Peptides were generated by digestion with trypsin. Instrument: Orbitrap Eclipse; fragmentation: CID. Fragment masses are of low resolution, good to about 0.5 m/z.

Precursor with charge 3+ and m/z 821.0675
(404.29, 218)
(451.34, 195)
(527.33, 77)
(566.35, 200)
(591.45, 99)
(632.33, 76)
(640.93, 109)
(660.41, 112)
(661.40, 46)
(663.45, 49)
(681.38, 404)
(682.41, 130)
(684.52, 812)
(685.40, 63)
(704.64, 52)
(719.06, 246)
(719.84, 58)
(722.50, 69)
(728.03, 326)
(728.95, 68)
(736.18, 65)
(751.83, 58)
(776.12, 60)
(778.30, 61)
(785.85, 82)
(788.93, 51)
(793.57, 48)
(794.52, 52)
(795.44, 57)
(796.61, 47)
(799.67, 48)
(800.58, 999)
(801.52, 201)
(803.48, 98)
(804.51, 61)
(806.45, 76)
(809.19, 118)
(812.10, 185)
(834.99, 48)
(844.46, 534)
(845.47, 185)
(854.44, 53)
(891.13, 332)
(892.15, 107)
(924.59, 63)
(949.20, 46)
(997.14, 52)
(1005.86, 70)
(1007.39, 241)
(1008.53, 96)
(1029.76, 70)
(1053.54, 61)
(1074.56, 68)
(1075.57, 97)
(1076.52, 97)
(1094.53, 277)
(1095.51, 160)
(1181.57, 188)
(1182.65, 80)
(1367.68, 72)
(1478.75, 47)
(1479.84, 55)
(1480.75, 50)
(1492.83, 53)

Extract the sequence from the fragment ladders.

Given a precursor m/z of 821.0675 and a charge of 3+, the neutral mass equals 2460.181 Da.

Series: y; read from: C-terminus; start: water plus a proton (19.018):
y1 451.34: +432.32 = K(+304.21)
y2 566.35: +115.01 = D
y3 681.38: +115.03 = D
y4 844.46: +163.08 = Y
y5 1007.39: +162.93 = Y
y6 1094.53: +87.14 = S
MH+ - last y ion: 1366.66 = residues left unassigned

b series, read from the N-terminus, beginning at a proton (1.007):
b1 404.29: +403.28 = V with the terminal +304.21
b3 632.33: +228.04 = a gap, perhaps D + L/I, or E + V, or M + P, or N + N
b4 795.44: +163.11 = Y
b5 924.59: +129.15 = E
b6 1053.54: +128.95 = E
b7 1181.57: +128.03 = Q
b8 1367.68: +186.11 = W

Sequence with mass gaps: (tmtpro)-V<gap 228.04>YEEQWSYYDDK(tmtpro).

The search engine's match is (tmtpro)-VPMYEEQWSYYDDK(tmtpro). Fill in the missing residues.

Gap 228.04 -> PM (228.093)
Calculated mass 2460.180 Da; observed 2460.181 Da.

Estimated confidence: 0.99
Fragment assignments: b1 (404.29); y1 (451.34); y2 (566.35); b7++ (591.45); b3 (632.33); y7++ (640.93); y3-H2O (663.45); y3 (681.38); y3 13C (682.41); b8++ (684.52); b9-H2O++ (719.06); b9++ (728.03); b4 (795.44); b10-H2O++ (800.58); b10++ (809.19); y4 (844.46); y4 13C (845.47); b11++ (891.13); b5 (924.59); b13++ (1005.86); y5 (1007.39); y5 13C (1008.53); y13++ (1029.76); b6 (1053.54); y6 (1094.53); y6 13C (1095.51); b7 (1181.57); b7 13C (1182.65); b8 (1367.68)